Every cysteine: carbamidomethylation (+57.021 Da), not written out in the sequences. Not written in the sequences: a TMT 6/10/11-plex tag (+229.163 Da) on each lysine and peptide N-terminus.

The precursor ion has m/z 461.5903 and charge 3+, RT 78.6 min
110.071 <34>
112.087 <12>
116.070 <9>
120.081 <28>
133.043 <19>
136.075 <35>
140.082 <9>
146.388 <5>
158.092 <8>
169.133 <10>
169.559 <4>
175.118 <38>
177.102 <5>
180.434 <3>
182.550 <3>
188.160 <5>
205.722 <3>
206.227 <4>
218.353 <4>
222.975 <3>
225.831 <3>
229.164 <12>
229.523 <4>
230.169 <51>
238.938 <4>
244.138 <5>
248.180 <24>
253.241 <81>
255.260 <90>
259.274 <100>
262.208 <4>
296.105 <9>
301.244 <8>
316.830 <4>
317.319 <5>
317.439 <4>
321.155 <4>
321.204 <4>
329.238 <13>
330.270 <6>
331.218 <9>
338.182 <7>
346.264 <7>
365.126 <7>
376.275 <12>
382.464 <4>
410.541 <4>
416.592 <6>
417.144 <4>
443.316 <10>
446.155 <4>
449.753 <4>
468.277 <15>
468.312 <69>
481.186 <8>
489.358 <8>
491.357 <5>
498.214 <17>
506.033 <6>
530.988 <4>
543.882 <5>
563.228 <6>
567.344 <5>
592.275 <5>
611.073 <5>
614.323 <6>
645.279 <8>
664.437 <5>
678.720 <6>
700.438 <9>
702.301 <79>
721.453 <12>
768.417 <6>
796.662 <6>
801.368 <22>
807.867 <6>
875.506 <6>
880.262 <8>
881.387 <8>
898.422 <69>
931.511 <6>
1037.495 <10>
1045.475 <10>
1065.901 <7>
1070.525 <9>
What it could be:
1. VRPVGFCYR (99%)
Modified residues: only the fixed ones
Chemical formula: C60[13C]4H100N17[15N]O14S
Precursor mass error: -0.1 ppm
Matched intensity: 44%
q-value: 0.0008
Order not shown by the fragments: none
Ion assignments: 112.087: immonium R-NH3 | 120.081: immonium F | 133.043: immonium C(cam) | 136.075: immonium Y | 158.092: y1-NH3 | 175.118: y1 | 230.169: intact tag | 301.244: a1 | 321.155: y2-NH3 | 329.238: b1 | 338.182: y2 | 365.126: int. GFC | 468.312: b2-NH3 | 481.186: y3-NH3 | 498.214: y3 | 645.279: y4 | 664.437: b4-NH3 | 702.301: y5 | 721.453: b5-NH3 | 801.368: y6 | 881.387: y7-NH3 | 898.422: y7 | 1037.495: y8-NH3

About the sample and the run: Sample from Mytilus galloprovincialis. Sample details: run type: fraction series; material: gills; mixed conditions: control, solvent control (acetone) and TDCPP 10 µg/L at 7 and 28 days; extract: high pH reversed-phase peptide fraction; fraction: fraction 8. The sample was digested using trypsin. Measurements were performed with LTQ Orbitrap Elite as the instrument.